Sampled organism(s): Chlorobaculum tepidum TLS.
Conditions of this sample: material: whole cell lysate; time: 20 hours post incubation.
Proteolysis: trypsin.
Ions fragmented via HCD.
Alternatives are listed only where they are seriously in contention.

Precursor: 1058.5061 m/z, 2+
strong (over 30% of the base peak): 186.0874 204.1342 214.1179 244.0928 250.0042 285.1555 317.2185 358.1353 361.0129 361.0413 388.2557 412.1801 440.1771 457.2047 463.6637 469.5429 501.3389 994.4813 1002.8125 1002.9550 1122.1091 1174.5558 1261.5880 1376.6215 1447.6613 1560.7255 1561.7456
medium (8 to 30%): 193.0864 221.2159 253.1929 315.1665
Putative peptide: VNAGDVLADSSSTDN[Ammonia-loss]GELALGK, 65%
Measured neutral mass: 2114.998 Da
Peak identities:
- y2, 204.1342
- y3, 317.2185
- y4, 388.2557
- y5, 501.3389
- y12, 1174.5558
- y13, 1261.5880
- y14, 1376.6215
- y15, 1447.6613
- y16, 1560.7255
- b2, 214.1179
- b3, 285.1555
- b5, 457.2047
- b5-17, 440.1771
- int. NA, 186.0874
- int. AGD, 244.0928
- int. NAGD, 358.1353